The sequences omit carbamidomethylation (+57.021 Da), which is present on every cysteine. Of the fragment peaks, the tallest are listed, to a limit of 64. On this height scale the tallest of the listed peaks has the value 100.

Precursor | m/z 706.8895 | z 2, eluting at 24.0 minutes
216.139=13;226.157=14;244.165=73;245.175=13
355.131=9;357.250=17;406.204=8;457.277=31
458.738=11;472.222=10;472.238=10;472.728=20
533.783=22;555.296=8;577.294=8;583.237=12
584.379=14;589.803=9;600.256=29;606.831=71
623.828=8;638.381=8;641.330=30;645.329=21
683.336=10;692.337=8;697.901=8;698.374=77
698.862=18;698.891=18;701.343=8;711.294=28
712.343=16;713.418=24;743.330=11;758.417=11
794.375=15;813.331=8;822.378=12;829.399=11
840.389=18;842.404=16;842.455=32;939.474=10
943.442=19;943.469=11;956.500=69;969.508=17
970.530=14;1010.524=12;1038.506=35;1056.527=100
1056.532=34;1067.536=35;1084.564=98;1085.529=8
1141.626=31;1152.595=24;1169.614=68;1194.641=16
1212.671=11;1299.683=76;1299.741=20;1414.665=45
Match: LSKQNEENLLPK
Chance of being right: 0.99
Next best: nothing close
PTMs: none; Formula: C61H105N17O21; Theoretical neutral mass: 1411.7671 Da; Precursor mass error: -1.9 ppm; Explained intensity: 59%; Bond coverage: 10 of 11; Source protein: Uronate isomerase (uxaC, Q8XAI7); Residues: 334-345; Order not shown by the fragments: P11-K12
Assignments:
216.139=13 ?;226.157=14 ?;244.165=73 y2;245.175=13 ?
355.131=9 ?;357.250=17 y3;406.204=8 b7-H2O++;457.277=31 b4
458.738=11 ?;472.222=10 b8++;472.238=10 ?;472.728=20 ?
533.783=22 y9-H2O++;555.296=8 ?;577.294=8 ?;583.237=12 ?
584.379=14 y5;589.803=9 ?;600.256=29 ?;606.831=71 y10++
623.828=8 ?;638.381=8 ?;641.330=30 ?;645.329=21 ?
683.336=10 b6-NH3;692.337=8 ?;697.901=8 ?;698.374=77 parent-NH3++
698.862=18 ?;698.891=18 ?;701.343=8 ?;711.294=28 ?
712.343=16 ?;713.418=24 y6;743.330=11 ?;758.417=11 ?
794.375=15 ?;813.331=8 ?;822.378=12 ?;829.399=11 b7
840.389=18 ?;842.404=16 ?;842.455=32 y7;939.474=10 y8-NH3
943.442=19 b8;943.469=11 ?;956.500=69 y8;969.508=17 ?
970.530=14 ?;1010.524=12 ?;1038.506=35 b9-H2O;1056.527=100 ?
1056.532=34 b9;1067.536=35 y9-NH3;1084.564=98 y9;1085.529=8 ?
1141.626=31 a10;1152.595=24 b10-NH3;1169.614=68 b10;1194.641=16 y10-H2O
1212.671=11 y10;1299.683=76 y11;1299.741=20 ?;1414.665=45 ?

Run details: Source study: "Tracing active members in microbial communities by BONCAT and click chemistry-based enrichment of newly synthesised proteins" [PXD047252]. Species listed for the study: Saccharomyces cerevisiae and Escherichia coli str. K-12 substr. W3110. The sample: extract: newly synthesised protein eluate (amino acid-blocked streptavidin beads). Digest: trypsin. Measured on Bruker Daltonics timsTOF series.